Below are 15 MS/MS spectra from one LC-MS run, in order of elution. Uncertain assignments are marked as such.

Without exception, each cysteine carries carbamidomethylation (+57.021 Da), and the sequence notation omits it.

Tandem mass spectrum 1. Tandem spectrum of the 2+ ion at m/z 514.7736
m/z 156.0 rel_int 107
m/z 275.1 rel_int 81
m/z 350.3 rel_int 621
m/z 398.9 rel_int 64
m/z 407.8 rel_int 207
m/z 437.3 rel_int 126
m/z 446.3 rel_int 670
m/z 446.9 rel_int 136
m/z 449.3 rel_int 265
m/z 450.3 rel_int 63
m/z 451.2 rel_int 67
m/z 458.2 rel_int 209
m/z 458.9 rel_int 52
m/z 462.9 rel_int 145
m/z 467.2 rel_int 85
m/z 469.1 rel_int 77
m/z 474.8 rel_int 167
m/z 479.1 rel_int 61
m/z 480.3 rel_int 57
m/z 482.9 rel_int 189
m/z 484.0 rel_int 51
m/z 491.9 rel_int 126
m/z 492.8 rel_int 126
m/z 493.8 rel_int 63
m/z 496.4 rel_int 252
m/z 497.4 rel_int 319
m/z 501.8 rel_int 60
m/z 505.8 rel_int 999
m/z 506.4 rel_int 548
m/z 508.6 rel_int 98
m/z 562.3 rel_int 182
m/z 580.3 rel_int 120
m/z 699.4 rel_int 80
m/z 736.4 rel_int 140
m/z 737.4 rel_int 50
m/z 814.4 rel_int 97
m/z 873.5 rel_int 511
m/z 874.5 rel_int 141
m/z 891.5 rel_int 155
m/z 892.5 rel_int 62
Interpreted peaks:
156.0,y1
275.1,y2-H2O
350.3,y5++
398.9,y6-H2O++
407.8,y6++
437.3,b7++
449.3,y3
450.3,y3 isotope
458.2,y7++
467.2,b4
505.8,precursor-H2O++
562.3,y4 or b5-H2O
580.3,b5
699.4,y5
736.4,b6
737.4,b6 isotope
814.4,y6
873.5,b7
874.5,b7 isotope
Top candidate: ITDHIRHH
Probability correct: 0.99
Chemical formula: C44H69N17O12
Bond coverage: 7 of 7
Measured neutral mass: 1027.533 Da

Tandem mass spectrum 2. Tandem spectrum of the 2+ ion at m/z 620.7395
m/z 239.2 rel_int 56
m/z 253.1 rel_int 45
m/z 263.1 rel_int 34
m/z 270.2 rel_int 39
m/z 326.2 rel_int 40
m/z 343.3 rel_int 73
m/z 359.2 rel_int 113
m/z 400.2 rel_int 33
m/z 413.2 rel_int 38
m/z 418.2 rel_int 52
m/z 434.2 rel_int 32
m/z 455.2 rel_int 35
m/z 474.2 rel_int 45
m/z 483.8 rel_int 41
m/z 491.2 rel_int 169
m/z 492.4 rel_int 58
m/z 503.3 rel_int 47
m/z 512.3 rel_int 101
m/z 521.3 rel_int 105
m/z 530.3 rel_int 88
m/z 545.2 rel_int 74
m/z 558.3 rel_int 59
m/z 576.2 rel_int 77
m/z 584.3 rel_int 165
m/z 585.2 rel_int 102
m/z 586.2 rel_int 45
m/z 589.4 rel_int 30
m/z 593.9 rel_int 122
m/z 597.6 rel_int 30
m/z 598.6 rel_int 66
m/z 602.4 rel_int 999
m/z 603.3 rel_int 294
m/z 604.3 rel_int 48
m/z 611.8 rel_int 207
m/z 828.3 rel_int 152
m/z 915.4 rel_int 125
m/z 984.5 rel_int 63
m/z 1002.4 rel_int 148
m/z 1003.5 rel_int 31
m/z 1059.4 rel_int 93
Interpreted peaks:
239.2,y2
326.2,y3
413.2,y4
521.3,b12-H2O++
530.3,b12++
584.3,a7
611.8,precursor-H2O++
828.3,b9
915.4,b10
984.5,b11-H2O
1002.4,b11
1003.5,b11 isotope
1059.4,b12
Top candidate: GQ(+0.98)HGSGSSQ(+0.98)SSGY
Probability correct: 0.90
Chemical formula: C48H69N15O24
Bond coverage: 4 of 12
Measured neutral mass: 1239.464 Da

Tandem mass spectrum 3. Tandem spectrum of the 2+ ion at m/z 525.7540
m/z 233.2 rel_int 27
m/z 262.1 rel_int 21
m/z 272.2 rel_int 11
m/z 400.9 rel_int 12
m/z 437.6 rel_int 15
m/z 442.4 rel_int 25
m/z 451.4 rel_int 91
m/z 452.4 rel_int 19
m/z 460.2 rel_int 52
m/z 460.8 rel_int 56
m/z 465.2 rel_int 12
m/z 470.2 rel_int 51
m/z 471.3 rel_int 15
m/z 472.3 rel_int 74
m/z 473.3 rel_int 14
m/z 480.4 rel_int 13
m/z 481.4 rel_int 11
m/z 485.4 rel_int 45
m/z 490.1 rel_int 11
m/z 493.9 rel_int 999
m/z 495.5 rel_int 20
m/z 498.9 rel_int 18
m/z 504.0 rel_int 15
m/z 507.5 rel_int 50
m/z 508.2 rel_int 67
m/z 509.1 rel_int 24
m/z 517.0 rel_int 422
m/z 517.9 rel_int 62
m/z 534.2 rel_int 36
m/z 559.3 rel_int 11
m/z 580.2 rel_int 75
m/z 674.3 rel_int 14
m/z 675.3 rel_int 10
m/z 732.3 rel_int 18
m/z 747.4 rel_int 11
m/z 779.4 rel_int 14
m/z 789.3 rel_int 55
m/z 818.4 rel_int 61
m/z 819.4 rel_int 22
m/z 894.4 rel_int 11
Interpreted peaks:
517.0,precursor-H2O++
534.2,b4
Top candidate: RDM(+15.99)DVVSGR
Probability correct: 0.99
Chemical formula: C40H71N15O16S
Bond coverage: 1 of 8
Measured neutral mass: 1049.493 Da

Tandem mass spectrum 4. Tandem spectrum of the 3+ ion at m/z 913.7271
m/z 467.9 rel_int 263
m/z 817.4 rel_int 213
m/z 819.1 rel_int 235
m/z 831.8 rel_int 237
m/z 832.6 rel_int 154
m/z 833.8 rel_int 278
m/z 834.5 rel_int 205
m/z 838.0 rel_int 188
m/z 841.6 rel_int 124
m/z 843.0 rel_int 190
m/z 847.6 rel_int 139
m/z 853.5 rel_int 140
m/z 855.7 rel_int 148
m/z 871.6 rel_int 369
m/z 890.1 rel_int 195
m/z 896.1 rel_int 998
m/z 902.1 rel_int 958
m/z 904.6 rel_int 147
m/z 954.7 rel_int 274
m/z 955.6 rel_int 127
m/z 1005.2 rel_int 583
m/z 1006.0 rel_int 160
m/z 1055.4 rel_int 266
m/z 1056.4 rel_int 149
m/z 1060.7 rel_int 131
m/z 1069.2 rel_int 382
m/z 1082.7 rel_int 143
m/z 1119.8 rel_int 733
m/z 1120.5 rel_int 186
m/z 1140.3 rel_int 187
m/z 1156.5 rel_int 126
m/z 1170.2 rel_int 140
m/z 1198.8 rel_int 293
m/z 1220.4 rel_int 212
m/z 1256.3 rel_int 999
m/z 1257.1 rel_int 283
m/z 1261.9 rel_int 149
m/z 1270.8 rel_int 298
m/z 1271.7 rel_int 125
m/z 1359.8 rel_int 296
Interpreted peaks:
819.1,y14++
843.0,b16++
954.7,y17++
1005.2,y18++
1055.4,y9
1056.4,y9 isotope
1069.2,y19++
1082.7,b21-H2O++
1119.8,y20++
1156.5,y10
1170.2,y21++
1198.8,y22++
1256.3,y23++
Top candidate: EVDGTTQTTGIENSKTPQNSADCTY, carrying a sodium ion in place of a proton (+21.982 Da) at an undetermined site
Probability correct: 0.90
Measured neutral mass: 2738.159 Da

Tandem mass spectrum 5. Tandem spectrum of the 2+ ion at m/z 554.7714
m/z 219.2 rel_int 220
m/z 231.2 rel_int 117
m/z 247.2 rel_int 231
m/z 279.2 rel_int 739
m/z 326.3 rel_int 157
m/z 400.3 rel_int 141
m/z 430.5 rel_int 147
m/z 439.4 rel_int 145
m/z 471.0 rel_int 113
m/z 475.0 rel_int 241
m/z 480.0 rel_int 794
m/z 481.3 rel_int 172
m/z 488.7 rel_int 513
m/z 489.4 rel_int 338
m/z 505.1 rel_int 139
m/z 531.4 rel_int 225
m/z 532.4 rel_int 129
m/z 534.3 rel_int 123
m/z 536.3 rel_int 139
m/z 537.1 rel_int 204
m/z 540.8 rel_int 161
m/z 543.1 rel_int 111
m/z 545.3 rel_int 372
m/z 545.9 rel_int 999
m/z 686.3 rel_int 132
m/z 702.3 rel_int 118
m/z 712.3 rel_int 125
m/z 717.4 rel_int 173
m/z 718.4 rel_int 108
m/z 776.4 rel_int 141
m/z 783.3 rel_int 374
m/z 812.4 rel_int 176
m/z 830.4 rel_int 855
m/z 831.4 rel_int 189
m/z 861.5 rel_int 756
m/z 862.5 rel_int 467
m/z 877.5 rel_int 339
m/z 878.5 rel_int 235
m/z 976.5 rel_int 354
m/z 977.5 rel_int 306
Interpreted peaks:
279.2,y2
326.3,b3
534.3,y5-H2O
545.9,precursor-H2O++
686.3,b6
712.3,y6
783.3,y7
812.4,b8-H2O
830.4,b8
831.4,b8 isotope
Top candidate: IIVACEGSPY
Probability correct: 0.90
Chemical formula: C49H77N11O16S
Bond coverage: 4 of 9
Measured neutral mass: 1107.528 Da

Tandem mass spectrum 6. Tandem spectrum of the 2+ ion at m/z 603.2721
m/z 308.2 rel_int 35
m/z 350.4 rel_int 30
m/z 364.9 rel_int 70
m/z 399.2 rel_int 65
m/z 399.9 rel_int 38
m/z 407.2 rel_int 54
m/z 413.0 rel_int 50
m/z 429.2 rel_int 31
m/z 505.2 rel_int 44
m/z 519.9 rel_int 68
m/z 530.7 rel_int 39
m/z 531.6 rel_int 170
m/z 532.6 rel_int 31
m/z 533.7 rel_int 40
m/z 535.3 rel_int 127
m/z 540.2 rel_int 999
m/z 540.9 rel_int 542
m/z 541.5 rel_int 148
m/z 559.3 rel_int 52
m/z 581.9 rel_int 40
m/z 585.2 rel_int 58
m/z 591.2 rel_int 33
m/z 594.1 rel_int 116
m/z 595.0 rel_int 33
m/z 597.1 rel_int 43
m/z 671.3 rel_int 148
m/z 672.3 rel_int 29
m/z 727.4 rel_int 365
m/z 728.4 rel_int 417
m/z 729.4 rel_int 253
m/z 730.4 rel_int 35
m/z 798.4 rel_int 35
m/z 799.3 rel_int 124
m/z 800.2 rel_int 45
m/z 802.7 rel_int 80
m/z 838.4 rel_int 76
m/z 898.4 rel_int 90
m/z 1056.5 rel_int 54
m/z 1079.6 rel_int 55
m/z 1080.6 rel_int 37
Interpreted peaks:
308.2,y3
407.2,y4
535.3,y5
540.2,b5-H2O
594.1,precursor-H2O++
671.3,b6
672.3,b6 isotope
799.3,b7
800.2,b7 isotope
898.4,b8
1056.5,b10
Top candidate: TEDPDLQVSAM
Probability correct: 0.90
Chemical formula: C49H80N12O21S
Bond coverage: 4 of 10
Measured neutral mass: 1204.530 Da

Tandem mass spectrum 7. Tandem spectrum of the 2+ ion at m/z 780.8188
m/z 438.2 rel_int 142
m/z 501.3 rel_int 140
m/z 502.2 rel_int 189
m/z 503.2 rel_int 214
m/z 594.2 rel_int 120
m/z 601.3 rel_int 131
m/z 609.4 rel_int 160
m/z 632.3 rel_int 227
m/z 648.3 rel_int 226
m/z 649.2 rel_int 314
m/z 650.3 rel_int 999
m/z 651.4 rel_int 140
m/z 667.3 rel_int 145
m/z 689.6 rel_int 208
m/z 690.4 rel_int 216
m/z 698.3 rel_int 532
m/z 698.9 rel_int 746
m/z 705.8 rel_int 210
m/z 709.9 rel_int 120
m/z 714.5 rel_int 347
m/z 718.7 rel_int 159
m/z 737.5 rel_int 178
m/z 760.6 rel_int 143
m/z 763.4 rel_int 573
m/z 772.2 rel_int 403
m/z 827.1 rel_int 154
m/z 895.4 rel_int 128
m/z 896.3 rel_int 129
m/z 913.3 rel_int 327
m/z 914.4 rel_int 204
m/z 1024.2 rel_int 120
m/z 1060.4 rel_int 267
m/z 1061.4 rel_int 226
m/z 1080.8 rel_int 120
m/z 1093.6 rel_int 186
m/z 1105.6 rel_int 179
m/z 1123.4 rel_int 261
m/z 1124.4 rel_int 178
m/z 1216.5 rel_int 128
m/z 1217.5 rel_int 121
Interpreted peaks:
438.2,y4
501.3,b5
648.3,b6
649.2,y6-NH3
772.2,precursor-H2O++
895.4,b8
896.3,y8-NH3
913.3,y8
914.4,y8 isotope
1060.4,y9
1061.4,y9 isotope
1123.4,b10
1124.4,b10 isotope
Top candidate: GENTVM(+15.99)SCN(+0.98)ISNAF
Probability correct: 0.85
Chemical formula: C62H97N17O26S2
Bond coverage: 4 of 13
Measured neutral mass: 1559.623 Da

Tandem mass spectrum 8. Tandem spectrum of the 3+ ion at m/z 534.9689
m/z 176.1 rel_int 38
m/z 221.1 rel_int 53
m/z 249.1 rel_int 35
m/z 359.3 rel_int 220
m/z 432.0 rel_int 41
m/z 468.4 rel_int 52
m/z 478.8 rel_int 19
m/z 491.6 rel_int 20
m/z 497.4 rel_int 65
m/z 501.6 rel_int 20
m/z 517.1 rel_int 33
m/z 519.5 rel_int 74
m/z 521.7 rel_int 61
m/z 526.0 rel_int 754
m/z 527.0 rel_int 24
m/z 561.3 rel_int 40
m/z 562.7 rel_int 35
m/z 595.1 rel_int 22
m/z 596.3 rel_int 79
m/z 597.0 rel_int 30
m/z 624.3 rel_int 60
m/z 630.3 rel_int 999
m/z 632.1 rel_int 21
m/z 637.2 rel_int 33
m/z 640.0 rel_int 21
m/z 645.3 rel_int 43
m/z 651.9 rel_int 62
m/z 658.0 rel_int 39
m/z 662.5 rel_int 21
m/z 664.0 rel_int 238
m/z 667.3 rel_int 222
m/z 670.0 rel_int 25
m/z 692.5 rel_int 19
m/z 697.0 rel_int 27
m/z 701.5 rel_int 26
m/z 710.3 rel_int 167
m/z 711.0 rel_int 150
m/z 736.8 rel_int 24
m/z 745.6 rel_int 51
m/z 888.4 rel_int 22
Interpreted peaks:
561.3,y5
640.0,y11++
662.5,y6
697.0,y12++
745.6,y13++
Top candidate: LPNFEVKITPGKPY
Probability correct: 0.90
Chemical formula: C77H119N17O20
Bond coverage: 5 of 13
Measured neutral mass: 1601.885 Da

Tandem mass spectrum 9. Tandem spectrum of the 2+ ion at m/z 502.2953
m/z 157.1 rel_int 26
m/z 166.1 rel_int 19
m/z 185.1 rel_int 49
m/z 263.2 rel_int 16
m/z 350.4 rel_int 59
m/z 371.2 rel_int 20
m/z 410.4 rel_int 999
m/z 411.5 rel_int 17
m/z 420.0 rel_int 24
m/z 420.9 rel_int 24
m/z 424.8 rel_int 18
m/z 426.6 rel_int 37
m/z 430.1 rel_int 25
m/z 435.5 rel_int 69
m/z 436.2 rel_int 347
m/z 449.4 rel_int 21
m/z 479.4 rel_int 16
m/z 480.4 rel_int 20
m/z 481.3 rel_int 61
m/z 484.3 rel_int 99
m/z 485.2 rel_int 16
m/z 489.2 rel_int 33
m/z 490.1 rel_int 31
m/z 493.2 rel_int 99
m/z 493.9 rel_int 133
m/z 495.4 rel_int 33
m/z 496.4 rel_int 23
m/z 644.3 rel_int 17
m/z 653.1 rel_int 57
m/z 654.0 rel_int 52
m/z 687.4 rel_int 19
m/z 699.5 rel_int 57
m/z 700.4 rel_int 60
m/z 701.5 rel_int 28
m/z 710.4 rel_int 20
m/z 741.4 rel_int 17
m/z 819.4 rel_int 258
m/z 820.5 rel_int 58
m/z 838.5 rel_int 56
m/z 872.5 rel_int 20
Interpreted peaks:
157.1,a2
166.1,y1
185.1,b2
410.4,y7++
493.2,precursor-H2O++
710.4,b7
819.4,y7
838.5,b8
Top candidate: AIPLTDVKF
Probability correct: 0.98
Chemical formula: C48H78N10O13
Bond coverage: 3 of 8
Measured neutral mass: 1002.576 Da

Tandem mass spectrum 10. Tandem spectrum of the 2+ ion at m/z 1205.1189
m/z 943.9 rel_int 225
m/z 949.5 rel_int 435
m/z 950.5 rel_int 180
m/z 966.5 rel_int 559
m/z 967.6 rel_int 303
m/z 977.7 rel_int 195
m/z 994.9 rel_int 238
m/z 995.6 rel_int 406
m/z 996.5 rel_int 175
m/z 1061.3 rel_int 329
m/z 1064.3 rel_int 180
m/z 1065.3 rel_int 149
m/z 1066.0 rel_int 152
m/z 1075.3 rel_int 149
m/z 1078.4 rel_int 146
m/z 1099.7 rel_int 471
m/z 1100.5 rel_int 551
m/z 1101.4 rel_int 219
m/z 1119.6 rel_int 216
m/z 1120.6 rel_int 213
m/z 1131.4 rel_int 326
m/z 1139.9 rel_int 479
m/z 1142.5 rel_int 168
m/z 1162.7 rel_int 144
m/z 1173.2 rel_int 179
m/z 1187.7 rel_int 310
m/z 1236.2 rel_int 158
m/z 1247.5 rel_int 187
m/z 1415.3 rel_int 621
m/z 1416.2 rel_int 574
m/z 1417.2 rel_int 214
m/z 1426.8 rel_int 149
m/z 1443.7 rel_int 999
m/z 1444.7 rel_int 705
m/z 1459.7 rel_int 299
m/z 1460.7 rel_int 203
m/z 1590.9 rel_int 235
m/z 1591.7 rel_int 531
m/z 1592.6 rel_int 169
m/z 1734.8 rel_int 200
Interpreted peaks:
949.5,b9-NH3
950.5,b9-NH3 isotope
966.5,b9
967.6,b9 isotope
977.7,y18++
1119.6,y10
1139.9,b21++
1162.7,b11
1247.5,y11
1426.8,y13-NH3
1443.7,y13
1444.7,y13 isotope
Top candidate: VNIENPEGIPVKQDSLSSQNQL
Probability correct: 0.90
Chemical formula: C102H169N29O38
Bond coverage: 5 of 21
Measured neutral mass: 2408.223 Da

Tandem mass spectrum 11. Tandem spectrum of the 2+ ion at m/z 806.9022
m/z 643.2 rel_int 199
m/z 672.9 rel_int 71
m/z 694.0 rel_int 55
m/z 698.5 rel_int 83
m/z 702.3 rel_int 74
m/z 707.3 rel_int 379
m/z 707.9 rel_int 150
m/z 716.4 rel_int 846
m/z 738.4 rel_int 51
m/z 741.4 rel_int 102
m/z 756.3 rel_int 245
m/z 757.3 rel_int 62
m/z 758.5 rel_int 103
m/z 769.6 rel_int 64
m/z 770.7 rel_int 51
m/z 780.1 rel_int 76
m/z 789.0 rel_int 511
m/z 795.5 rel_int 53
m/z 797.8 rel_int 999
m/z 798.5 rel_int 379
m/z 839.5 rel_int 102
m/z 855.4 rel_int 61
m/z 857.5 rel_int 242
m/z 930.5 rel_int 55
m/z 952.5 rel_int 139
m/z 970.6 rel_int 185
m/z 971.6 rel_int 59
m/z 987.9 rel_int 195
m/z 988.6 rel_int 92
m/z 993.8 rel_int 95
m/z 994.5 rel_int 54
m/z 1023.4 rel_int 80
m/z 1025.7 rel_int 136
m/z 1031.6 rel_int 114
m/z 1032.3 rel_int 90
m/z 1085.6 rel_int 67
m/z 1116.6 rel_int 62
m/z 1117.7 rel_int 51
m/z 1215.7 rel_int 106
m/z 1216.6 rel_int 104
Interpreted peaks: none
Top candidate: not identified
Measured neutral mass: 1611.790 Da

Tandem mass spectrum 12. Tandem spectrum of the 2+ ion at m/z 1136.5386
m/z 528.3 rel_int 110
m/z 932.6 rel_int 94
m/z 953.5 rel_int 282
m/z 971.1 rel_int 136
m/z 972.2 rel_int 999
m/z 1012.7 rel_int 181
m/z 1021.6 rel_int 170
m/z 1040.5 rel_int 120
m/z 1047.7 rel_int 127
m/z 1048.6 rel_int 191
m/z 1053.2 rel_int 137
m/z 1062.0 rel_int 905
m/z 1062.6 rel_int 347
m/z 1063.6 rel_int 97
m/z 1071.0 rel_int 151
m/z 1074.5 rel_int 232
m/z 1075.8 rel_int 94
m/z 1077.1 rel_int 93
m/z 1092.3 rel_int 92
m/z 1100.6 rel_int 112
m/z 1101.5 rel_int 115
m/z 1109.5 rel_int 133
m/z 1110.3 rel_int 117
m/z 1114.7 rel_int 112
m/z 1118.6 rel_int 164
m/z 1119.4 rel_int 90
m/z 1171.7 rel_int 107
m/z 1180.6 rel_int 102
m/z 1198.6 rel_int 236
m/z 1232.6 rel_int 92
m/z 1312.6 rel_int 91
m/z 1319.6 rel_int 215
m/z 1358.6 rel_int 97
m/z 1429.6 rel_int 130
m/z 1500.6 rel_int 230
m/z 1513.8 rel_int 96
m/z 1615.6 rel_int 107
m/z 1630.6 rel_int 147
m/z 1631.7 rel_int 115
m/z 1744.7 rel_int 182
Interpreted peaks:
528.3,y5
953.5,b10
1040.5,b11
1074.5,y10
1109.5,b12-H2O
1110.3,b12-H2O isotope
1180.6,b13-H2O
1198.6,b13
1232.6,y12
1319.6,y13
1358.6,b14
1429.6,b15
1500.6,b16
1615.6,b17
1744.7,b18
Top candidate: TASPDPGEVVSSACAADEPVTVL
Probability correct: 0.90
Chemical formula: C95H154N24O38S
Bond coverage: 8 of 22
Measured neutral mass: 2271.063 Da

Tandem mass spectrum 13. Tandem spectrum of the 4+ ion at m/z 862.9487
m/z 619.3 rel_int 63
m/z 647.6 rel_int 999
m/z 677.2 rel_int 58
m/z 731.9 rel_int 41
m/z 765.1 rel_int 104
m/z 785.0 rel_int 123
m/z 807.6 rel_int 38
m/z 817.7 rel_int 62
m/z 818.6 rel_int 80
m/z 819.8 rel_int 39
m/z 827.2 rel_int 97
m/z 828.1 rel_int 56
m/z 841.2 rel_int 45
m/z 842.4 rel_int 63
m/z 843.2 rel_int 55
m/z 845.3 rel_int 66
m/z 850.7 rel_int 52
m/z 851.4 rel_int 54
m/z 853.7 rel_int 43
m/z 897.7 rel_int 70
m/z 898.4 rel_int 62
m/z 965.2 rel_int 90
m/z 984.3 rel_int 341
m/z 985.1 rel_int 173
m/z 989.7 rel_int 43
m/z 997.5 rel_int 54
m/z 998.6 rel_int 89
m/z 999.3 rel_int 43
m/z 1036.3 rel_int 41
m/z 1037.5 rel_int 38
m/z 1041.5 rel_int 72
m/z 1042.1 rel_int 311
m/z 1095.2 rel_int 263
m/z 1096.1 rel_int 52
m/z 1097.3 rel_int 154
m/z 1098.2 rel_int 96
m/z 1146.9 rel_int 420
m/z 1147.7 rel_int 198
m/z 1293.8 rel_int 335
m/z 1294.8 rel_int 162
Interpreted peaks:
677.2,b13++
785.0,b22+++
827.2,y6
841.2,b16++
898.4,y7
989.7,b19++
997.5,y8
998.6,b28+++
1095.2,b21++ or b30+++
Top candidate: KLSSPAVITDKVIPACLPSPNYVVADRTECF with an M+1 precursor
Probability correct: 0.90
Chemical formula: C153H247N39O47S2
Bond coverage: 8 of 30
Measured neutral mass: 3447.766 Da (M+1 peak)

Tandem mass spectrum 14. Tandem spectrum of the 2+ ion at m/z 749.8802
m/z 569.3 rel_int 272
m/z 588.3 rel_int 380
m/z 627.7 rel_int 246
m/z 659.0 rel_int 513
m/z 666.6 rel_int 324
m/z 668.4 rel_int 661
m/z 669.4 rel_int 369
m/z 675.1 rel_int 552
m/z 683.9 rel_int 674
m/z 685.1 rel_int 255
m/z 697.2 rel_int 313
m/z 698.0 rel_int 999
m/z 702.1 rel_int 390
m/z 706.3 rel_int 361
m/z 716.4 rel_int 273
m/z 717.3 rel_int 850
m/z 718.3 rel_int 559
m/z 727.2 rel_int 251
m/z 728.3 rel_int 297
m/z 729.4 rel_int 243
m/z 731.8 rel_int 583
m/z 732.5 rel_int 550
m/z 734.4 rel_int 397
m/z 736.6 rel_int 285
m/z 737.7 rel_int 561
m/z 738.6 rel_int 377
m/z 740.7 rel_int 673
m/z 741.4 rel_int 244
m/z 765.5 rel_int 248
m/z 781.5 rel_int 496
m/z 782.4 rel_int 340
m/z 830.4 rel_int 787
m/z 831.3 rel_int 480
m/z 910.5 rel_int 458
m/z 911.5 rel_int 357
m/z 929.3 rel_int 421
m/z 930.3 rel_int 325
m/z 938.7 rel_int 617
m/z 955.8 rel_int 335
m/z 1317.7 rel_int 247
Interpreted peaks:
569.3,b5
588.3,y5
668.4,b6
669.4,b6 isotope
717.3,y6
740.7,precursor-H2O++
781.5,b7
830.4,y7
831.3,y7 isotope
910.5,b8
929.3,y8
Top candidate: ILENVVLEDSGFY with an M+1 precursor
Probability correct: 0.90
Chemical formula: C69H104N14O23
Bond coverage: 4 of 12
Measured neutral mass: 1497.746 Da (M+1 peak)

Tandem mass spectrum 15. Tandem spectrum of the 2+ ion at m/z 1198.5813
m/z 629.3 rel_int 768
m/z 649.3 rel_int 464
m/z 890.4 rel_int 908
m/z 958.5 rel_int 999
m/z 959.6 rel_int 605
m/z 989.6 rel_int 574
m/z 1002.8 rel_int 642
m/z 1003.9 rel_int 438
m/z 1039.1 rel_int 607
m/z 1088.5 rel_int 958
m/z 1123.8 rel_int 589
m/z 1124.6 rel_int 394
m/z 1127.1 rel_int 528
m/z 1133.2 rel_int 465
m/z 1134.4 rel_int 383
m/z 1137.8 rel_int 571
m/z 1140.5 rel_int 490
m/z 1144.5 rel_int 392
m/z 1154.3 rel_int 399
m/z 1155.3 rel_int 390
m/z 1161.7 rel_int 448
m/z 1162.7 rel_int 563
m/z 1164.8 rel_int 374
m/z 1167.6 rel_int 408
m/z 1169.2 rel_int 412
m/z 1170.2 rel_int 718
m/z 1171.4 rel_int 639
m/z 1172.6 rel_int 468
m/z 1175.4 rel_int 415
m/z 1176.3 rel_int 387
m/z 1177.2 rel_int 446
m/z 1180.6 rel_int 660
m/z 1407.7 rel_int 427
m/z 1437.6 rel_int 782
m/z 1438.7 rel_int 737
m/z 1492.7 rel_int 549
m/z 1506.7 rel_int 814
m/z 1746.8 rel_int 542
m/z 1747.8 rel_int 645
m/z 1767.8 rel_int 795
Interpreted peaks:
629.3,y6
890.4,y9
989.6,y10
1088.5,y11
1407.7,b12
1492.7,y14
1506.7,b13
1767.8,b16
Top candidate: GFNTNQEIFQEVVGGFPSQAQV
Probability correct: 0.60
Measured neutral mass: 2395.148 Da

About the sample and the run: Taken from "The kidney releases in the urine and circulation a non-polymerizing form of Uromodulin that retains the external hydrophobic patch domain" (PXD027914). Sample: Homo sapiens. Recorded for this sample: method: Orbitrap Fusion Lumos, chymotrypsin digest, CID. Digestion enzyme: chymotrypsin. Note that fragmentation was by CID. Fragment tolerance: 0.5 m/z.